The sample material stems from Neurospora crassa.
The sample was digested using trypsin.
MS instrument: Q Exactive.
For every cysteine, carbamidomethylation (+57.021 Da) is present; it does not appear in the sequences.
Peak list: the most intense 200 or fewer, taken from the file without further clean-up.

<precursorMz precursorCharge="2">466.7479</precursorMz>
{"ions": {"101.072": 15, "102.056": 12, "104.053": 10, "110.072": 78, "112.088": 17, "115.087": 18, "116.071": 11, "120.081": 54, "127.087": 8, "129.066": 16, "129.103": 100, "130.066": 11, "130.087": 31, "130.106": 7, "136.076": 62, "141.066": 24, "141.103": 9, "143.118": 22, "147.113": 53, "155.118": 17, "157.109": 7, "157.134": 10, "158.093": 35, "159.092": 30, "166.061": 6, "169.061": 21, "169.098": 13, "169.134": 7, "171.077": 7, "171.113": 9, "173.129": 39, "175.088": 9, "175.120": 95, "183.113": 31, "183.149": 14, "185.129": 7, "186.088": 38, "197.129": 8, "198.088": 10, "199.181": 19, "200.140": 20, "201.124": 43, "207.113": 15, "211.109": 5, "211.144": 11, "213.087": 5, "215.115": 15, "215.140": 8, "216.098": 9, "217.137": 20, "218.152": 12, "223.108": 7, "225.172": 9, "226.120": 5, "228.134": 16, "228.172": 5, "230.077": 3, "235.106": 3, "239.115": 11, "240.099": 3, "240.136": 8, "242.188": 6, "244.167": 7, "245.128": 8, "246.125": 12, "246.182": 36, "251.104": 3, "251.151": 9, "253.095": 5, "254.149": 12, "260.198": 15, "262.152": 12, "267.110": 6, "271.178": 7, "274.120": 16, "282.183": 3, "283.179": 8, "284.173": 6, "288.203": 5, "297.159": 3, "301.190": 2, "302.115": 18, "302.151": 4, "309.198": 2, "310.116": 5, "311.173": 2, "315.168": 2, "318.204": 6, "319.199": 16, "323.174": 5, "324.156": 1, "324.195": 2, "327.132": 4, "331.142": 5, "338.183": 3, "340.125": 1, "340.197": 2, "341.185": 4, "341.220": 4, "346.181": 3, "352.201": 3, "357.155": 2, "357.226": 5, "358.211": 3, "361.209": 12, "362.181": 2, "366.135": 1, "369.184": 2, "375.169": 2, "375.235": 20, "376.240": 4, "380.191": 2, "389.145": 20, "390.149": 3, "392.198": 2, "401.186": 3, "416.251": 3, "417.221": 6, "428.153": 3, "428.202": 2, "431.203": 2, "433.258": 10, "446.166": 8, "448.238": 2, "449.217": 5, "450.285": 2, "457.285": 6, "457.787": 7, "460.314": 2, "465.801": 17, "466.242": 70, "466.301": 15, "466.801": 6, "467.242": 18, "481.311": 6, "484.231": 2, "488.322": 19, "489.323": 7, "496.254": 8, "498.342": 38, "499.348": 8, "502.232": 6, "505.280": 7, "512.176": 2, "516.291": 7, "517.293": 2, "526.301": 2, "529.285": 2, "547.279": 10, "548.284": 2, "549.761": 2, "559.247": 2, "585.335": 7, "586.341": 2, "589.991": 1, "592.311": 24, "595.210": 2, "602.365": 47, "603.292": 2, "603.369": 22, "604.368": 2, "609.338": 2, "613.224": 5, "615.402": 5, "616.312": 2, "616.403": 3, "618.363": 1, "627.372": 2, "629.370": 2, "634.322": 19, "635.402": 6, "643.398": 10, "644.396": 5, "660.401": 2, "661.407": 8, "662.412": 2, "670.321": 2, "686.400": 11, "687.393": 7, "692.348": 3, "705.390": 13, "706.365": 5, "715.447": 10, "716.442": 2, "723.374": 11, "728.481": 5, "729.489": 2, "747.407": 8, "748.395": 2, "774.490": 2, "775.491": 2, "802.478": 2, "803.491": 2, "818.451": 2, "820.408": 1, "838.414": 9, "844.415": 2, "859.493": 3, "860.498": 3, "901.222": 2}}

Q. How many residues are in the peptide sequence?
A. Residue count: 8.

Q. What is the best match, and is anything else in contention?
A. ANLSWDVK
Confidence: near certain, 99%

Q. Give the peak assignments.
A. 147.11 (y1), 246.18 (y2), 361.21 (y3), 634.32 (y5), 747.41 (y6), 186.09 (b2), 129.10 (y1-H2O), 130.09 (y1-NH3), 228.17 (y2-H2O), 616.31 (y5-H2O), 844.42 (y7-NH3), 169.06 (b2-NH3), 158.09 (a2), 271.18 (a3), 159.09 (Imm-W), 130.11 (y1-H2O iso1)

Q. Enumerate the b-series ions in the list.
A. b2.